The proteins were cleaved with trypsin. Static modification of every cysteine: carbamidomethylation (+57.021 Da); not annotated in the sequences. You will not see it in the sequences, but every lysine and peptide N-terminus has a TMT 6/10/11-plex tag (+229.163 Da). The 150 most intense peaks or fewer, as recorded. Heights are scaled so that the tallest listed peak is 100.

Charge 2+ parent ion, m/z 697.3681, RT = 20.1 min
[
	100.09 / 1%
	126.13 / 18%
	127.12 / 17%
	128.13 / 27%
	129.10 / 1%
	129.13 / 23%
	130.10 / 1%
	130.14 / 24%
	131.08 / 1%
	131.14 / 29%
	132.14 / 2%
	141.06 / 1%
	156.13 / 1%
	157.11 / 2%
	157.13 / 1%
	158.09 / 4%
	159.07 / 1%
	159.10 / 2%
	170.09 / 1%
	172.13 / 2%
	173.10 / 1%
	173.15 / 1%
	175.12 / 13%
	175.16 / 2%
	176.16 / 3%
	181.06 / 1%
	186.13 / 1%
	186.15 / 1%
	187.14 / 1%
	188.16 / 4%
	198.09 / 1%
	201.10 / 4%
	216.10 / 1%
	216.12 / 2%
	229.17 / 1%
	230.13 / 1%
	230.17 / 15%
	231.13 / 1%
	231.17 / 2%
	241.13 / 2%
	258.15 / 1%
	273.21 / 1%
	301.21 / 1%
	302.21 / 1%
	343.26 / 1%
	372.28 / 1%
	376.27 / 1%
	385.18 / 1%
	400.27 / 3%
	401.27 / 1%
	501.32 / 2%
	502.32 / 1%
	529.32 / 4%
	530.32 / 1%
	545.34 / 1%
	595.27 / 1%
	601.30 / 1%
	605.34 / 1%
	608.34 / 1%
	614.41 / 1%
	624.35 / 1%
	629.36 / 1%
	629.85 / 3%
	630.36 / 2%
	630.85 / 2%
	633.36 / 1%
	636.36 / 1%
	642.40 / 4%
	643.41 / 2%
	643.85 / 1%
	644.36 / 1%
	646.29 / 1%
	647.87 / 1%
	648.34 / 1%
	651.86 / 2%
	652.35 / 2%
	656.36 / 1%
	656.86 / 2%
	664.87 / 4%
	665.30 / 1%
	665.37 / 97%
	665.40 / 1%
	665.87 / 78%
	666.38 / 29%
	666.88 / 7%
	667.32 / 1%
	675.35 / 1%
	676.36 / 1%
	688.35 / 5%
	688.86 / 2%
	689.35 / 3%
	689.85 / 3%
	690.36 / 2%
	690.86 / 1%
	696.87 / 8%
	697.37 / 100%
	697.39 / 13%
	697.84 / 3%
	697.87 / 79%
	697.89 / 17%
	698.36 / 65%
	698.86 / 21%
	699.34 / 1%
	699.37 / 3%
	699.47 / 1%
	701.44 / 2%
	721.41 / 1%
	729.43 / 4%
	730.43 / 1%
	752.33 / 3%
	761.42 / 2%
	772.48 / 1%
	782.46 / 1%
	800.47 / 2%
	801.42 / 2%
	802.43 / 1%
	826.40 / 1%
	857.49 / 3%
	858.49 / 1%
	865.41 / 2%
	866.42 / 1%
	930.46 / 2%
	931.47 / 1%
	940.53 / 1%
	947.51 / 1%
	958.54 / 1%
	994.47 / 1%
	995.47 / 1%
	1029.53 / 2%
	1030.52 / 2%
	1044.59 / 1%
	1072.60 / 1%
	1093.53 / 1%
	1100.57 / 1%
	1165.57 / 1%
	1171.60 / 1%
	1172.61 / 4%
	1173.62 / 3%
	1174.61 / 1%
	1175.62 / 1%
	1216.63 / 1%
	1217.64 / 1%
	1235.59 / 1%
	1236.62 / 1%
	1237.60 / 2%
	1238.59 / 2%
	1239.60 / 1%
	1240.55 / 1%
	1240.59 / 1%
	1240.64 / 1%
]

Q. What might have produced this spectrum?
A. AVELSAGTNM(+15.99)R, confident

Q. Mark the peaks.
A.
126.13 → reporter ion
127.12 → reporter ion
128.13 → reporter ion
129.13 → reporter ion
130.14 → reporter ion
131.14 → reporter ion
132.14 → reporter ion iso1
157.11 → y1-18
158.09 → y1-17
175.12 → y1
198.09 → SAG-18 internal
216.10 → SAG internal
230.17 → tag ion
231.17 → tag ion iso1
258.15 → y2-64
273.21 → a1
301.21 → b1
372.28 → a2
400.27 → b2
501.32 → a3
529.32 → b3
530.32 → b3 iso1
601.30 → y6-64
614.41 → a4
642.40 → b4
643.41 → b4 iso1
665.30 → y6
665.37 → precursor-64^2
665.87 → precursor-64^2 iso1
666.38 → precursor-64^2 iso2
666.88 → precursor-64^2 iso3
697.37 → precursor^2
697.87 → precursor^2 iso1
698.36 → precursor^2 iso2
698.86 → precursor^2 iso3
701.44 → a5
729.43 → b5
730.43 → b5 iso1
752.33 → y7
772.48 → a6
782.46 → b6-18
800.47 → b6
801.42 → y8-64
802.43 → y8-64 iso1
857.49 → b7
865.41 → y8
866.42 → y8 iso1
930.46 → y9-64
931.47 → y9-64 iso1
940.53 → b8-18
958.54 → b8
1029.53 → y10-64
1093.53 → y10

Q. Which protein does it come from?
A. ER membrane protein complex subunit 2 (HaLaN_15347, A0A699ZI50, Haematococcus lacustris), residues 223 to 233; the same sequence is also encoded elsewhere (other genes: 1).

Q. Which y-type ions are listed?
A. y1, y6, y7, y8 and y10.

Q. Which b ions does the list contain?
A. b1, b2, b3, b4, b5, b6, b7 and b8.

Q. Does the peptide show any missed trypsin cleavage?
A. No.